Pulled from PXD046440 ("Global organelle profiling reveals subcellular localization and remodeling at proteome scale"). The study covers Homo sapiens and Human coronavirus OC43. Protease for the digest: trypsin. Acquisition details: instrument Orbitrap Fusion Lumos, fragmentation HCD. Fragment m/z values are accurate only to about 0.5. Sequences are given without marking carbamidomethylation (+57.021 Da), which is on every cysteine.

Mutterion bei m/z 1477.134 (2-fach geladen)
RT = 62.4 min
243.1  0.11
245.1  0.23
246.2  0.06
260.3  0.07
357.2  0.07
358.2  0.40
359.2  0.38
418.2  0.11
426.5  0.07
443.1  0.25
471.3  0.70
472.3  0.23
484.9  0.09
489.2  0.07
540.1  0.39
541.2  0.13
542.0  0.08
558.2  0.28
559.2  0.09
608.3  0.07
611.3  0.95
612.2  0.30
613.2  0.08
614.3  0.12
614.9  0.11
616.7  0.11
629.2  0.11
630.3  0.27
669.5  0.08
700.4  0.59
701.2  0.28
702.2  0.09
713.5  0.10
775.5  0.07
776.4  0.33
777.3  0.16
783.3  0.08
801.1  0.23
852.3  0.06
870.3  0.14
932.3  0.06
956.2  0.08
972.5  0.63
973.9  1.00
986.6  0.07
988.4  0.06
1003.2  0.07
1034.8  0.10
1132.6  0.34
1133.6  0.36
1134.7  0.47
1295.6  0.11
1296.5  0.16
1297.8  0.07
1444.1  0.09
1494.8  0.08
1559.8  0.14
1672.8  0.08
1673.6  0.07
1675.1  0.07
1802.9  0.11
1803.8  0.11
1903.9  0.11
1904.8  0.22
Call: [Acetyl]-AEDLSAATSYTEDDFYCPVCQEVLK
Match confidence: 99%
Next best: nothing close
Modified residues: acetylation on the N-terminus; Calculated mass: 2952.2681 Da; Matched intensity: 59%; Bonds covered: 13 of 24; Species: Homo sapiens; Observed mass: 2952.253 Da; Stretches of unproven order: A1-E2, S9-E12, D13-F15, P18-V19, C20-V23, L24-K25
Peaks accounted for: 243.1 -> b2 | 260.3 -> y2 | 358.2 -> b3 | 443.1 -> a4 | 471.3 -> b4 | 472.3 -> b4 isotope | 540.1 -> b5-H2O | 541.2 -> b5-H2O isotope | 558.2 -> b5 | 559.2 -> b5 isotope | 611.3 -> b6-H2O | 612.2 -> b6-H2O isotope | 629.2 -> b6 | 700.4 -> b7 | 701.2 -> b7 isotope | 776.4 -> y6 | 777.3 -> y6 isotope | 783.3 -> b8-H2O | 801.1 -> b8 | 870.3 -> b9-H2O | 972.5 -> y8 | 1132.6 -> y9 | 1134.7 -> b11-H2O | 1295.6 -> y10 | 1672.8 -> y13 | 1673.6 -> y13 isotope